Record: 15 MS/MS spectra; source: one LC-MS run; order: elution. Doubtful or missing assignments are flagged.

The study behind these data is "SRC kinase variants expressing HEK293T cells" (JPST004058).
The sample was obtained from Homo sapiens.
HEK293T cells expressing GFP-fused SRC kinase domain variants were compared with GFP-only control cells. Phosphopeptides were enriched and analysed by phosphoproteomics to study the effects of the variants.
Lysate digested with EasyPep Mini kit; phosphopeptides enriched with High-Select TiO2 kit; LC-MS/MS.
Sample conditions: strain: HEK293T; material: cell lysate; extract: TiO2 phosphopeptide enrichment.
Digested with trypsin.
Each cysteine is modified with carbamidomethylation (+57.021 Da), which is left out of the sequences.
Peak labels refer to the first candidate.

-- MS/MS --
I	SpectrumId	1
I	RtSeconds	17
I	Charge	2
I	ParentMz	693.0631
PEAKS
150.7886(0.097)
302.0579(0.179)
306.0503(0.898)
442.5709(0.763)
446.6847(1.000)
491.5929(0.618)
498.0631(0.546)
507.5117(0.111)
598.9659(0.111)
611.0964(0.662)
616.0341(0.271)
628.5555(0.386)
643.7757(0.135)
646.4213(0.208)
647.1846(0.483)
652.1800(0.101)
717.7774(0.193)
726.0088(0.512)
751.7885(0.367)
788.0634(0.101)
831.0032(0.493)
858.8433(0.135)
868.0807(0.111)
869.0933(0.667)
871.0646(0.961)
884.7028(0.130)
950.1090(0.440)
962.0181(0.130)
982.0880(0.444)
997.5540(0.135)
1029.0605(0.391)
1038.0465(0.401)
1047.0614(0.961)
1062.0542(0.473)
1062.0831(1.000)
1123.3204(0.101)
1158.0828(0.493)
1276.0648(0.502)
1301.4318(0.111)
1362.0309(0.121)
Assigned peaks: -
Sequence: not identified

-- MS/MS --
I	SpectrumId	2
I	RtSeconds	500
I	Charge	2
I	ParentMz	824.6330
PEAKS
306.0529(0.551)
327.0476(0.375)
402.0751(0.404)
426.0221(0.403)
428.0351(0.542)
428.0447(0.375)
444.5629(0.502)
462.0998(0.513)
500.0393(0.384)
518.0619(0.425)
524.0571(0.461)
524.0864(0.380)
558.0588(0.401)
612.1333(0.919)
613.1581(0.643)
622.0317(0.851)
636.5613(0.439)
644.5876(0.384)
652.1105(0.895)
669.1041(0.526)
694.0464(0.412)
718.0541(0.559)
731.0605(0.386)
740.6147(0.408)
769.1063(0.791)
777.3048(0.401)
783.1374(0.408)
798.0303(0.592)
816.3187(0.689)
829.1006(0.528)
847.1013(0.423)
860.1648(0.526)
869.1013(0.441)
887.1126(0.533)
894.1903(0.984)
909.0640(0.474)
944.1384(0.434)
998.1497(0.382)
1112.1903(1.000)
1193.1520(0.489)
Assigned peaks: -
Sequence: unidentified

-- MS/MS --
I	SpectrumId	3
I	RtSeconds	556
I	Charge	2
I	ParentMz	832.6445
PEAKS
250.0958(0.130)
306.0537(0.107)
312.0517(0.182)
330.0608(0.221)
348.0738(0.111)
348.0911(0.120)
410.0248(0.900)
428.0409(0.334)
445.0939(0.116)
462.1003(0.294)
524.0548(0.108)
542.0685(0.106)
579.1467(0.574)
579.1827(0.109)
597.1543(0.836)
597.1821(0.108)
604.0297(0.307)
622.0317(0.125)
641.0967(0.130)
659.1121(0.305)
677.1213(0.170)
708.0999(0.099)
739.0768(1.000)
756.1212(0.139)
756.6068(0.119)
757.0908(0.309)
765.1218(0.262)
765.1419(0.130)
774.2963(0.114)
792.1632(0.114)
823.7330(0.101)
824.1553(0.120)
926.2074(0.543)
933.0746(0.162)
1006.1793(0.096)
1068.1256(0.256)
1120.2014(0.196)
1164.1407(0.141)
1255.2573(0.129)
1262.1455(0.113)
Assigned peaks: -
Sequence: unassigned

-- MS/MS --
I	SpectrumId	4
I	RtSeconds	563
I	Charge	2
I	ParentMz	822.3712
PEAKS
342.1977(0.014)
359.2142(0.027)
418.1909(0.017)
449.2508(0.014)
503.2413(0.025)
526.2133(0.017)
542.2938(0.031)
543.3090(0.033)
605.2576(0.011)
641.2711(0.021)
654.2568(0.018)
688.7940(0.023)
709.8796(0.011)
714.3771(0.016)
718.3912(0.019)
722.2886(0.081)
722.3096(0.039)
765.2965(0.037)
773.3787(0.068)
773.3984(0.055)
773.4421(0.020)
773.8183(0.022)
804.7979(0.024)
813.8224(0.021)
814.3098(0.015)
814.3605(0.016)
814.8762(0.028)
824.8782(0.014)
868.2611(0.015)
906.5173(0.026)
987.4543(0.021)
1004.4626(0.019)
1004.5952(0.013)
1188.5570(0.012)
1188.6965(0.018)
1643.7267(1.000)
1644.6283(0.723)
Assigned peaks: -
Sequence: no peptide assigned

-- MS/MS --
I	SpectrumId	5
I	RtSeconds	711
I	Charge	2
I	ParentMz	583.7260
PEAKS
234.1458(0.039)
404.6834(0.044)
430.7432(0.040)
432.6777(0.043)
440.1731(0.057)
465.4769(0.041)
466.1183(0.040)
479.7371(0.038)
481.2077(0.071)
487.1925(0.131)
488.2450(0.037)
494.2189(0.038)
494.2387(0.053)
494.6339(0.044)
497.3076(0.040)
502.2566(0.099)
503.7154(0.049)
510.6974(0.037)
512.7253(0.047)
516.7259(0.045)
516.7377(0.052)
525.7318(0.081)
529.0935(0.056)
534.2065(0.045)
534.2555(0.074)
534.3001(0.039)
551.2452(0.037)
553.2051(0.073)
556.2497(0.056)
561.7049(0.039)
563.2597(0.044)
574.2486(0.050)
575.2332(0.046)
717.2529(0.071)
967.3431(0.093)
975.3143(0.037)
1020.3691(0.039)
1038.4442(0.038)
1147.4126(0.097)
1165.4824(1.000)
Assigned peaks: -
Sequence: no peptide assigned

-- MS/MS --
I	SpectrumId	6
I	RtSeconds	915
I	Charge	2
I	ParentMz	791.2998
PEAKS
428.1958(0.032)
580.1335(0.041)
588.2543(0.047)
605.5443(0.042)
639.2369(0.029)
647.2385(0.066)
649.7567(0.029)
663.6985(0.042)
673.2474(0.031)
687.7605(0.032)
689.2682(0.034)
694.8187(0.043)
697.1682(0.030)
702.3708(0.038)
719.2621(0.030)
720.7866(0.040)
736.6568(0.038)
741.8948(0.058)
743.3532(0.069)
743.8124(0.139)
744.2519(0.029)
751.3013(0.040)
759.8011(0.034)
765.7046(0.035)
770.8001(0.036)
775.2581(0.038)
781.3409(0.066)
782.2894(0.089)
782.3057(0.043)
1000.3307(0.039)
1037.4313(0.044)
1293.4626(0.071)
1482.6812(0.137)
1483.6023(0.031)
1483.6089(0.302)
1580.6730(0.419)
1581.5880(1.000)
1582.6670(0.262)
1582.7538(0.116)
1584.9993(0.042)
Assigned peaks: -
Sequence: no reliable match

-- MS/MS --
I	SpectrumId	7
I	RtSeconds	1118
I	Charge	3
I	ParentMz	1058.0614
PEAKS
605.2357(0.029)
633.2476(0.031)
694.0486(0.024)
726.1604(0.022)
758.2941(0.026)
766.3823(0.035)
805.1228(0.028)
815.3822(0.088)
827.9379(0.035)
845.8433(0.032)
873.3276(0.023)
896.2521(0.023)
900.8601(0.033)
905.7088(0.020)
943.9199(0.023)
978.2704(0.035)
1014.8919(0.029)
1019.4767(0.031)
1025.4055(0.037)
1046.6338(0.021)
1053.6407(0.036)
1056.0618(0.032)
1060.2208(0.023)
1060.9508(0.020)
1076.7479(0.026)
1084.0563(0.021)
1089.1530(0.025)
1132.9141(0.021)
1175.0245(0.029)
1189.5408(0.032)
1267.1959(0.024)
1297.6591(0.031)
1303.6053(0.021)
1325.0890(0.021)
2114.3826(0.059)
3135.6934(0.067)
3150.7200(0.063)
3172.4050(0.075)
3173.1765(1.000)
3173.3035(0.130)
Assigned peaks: -
Sequence: unknown

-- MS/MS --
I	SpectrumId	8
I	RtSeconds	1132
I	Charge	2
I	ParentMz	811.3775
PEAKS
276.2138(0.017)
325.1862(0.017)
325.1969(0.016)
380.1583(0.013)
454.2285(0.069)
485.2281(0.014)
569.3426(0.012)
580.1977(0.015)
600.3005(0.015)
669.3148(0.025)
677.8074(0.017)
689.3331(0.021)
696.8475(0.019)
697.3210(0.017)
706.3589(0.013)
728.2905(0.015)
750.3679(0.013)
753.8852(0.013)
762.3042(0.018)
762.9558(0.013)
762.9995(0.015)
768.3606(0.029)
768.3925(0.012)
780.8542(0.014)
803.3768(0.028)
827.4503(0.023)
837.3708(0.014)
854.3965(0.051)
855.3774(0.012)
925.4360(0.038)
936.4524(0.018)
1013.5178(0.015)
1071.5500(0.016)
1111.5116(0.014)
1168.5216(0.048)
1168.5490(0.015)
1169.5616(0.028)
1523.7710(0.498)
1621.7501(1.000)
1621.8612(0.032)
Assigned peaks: -
Sequence: no reliable match

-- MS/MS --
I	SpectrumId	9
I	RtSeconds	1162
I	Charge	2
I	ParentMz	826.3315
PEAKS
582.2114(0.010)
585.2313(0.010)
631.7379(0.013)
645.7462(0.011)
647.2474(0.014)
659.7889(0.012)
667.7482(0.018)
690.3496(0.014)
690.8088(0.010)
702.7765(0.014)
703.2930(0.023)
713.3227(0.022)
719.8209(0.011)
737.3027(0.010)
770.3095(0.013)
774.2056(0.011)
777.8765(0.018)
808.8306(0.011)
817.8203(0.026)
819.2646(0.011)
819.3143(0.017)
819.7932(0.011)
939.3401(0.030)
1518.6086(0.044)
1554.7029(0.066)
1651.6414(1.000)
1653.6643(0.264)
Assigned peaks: y14^2+ = 667.7482 | b8-H2O = 703.2930 | prec-NH3^2+ = 817.8203
Sequence: AFVGSDSGSS(ph)STGDAAR
How sure: outside chance
Lower-ranked matches: AFVGSDSGSSS(ph)TGDAAR [outside chance]; AFVGSDSGS(ph)SSTGDAAR [outside chance]; AFVGSDS(ph)GSSSTGDAAR [outside chance]

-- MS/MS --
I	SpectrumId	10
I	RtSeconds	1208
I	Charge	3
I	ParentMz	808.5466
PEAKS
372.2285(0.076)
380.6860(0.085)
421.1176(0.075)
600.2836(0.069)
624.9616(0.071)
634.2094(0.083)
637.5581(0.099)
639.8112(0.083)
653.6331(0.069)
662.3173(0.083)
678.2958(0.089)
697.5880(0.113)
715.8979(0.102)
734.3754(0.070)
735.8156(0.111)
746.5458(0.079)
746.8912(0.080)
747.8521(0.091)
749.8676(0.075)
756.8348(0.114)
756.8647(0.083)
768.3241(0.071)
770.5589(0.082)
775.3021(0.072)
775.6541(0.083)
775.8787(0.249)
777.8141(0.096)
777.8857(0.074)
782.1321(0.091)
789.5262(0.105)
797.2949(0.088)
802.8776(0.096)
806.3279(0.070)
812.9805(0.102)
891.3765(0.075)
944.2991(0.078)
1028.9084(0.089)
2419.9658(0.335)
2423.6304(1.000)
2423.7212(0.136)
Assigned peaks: -
Sequence: no confident match

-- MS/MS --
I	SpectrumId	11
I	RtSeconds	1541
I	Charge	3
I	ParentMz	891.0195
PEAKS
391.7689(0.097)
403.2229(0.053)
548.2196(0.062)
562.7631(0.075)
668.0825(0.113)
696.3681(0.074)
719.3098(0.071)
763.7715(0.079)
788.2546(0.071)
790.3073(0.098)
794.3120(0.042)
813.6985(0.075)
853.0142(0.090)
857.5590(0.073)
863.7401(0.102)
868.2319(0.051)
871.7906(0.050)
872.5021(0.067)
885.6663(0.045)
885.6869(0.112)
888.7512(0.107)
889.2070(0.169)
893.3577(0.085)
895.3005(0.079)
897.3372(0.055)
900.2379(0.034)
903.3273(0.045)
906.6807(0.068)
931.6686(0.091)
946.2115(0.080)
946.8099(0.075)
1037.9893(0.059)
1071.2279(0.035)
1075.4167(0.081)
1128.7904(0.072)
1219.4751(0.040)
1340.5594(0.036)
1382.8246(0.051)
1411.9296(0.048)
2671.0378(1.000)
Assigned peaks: -
Sequence: not identified

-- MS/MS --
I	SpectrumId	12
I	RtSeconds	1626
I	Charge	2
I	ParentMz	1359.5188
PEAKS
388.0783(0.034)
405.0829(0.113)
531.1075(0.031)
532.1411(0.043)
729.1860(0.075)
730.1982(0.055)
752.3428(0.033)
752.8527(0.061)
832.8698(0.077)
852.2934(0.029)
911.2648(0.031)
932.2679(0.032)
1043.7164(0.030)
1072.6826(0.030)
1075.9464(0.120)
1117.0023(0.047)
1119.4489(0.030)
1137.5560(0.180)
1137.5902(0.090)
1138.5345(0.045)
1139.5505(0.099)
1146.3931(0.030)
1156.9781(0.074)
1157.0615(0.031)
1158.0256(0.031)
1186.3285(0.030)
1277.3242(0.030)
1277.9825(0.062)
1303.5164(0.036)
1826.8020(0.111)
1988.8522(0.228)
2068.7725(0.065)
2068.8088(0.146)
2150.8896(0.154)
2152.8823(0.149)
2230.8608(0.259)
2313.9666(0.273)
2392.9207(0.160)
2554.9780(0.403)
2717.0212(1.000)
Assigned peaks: -
Sequence: no reliable match

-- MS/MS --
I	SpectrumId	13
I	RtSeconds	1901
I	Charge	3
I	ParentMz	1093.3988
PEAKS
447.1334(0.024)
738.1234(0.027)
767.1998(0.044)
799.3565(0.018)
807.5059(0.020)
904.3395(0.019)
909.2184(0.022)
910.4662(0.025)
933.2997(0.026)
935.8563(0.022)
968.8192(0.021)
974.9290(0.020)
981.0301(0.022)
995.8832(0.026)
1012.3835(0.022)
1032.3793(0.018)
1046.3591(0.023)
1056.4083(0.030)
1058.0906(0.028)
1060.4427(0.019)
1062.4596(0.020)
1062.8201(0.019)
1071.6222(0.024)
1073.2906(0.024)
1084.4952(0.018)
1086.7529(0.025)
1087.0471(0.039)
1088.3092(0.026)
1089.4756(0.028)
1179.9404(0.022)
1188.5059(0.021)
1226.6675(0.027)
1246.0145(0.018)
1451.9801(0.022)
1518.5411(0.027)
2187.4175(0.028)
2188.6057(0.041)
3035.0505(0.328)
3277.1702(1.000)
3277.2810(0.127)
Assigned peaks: -
Sequence: none found

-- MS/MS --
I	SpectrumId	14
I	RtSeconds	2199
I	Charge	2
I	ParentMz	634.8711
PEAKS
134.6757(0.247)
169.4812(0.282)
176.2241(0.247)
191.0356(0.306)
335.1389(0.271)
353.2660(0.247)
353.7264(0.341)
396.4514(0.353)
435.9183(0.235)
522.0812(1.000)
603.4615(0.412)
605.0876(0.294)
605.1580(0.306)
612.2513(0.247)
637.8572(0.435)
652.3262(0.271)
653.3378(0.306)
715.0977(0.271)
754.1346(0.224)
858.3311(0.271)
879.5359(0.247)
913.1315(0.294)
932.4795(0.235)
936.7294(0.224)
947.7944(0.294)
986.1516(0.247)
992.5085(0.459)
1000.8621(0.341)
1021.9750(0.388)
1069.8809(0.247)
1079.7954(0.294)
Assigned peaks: -
Sequence: no peptide assigned

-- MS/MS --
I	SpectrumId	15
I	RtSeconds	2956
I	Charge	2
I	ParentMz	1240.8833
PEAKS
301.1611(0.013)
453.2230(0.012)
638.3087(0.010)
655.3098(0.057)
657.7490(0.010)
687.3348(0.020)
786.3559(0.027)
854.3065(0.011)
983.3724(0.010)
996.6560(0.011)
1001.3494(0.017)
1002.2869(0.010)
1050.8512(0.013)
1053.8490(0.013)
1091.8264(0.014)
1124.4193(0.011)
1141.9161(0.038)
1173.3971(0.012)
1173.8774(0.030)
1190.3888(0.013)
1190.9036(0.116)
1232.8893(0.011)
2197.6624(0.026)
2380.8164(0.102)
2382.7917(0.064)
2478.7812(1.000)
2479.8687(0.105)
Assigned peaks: -
Sequence: unknown